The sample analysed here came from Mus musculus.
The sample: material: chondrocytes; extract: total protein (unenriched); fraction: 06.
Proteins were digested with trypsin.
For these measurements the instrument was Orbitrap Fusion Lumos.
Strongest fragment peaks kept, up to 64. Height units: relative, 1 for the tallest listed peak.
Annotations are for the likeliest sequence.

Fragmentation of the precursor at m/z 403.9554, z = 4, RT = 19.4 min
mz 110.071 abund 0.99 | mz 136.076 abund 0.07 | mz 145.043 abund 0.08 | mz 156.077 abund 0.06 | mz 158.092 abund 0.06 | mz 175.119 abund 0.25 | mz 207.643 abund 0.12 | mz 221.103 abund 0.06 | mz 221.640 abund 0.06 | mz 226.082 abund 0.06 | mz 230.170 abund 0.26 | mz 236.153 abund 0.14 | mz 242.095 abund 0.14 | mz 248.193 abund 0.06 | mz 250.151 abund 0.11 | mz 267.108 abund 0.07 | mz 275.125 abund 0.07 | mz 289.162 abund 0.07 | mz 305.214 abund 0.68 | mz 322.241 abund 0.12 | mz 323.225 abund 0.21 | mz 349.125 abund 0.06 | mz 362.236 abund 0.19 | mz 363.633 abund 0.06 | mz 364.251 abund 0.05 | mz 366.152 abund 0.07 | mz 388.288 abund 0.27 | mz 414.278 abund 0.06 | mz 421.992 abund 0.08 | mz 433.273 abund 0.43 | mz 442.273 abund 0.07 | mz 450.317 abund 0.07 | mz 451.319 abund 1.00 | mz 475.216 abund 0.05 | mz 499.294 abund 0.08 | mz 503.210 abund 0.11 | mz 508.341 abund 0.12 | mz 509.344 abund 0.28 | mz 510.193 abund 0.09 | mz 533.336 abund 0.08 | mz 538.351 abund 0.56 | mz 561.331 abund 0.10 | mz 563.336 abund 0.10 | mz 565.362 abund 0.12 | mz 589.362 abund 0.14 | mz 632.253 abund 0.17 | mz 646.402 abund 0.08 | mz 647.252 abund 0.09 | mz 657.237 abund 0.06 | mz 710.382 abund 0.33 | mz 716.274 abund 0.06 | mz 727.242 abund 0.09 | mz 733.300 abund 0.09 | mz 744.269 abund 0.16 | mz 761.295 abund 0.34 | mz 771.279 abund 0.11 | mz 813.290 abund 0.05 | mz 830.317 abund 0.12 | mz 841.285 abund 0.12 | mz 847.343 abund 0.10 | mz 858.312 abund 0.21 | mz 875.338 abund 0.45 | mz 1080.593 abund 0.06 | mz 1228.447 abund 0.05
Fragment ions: [(451.319, "y1 +K(tmtpro)"), (538.351, "y2 +S"), (366.152, "b3 +NNH"), (503.210, "b4 +H"), (632.253, "b5 +E"), (761.295, "b6 +E"), (875.338, "b7 +N"), (349.125, "b3-NH3"), (744.269, "b6-NH3"), (858.312, "b7-NH3"), (475.216, "a4"), (733.300, "a6"), (847.343, "a7"), (510.193, "int(HEEN)"), (110.071, "Imm-H"), (305.214, "intact tag")]
Interpretation: NNHHEENISSK(tmtpro) (confidence 0.99)
PTMs: a TMTpro tag on K11 | Chemical formula: C60[13C]7H106N20[15N]2O24 | Theoretical neutral mass: 1611.7926 Da | Intensity explained: 48% | Cleavages seen: 7 of 10 | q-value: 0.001 | Residues whose order the peaks leave open: N1-H3, I8-S9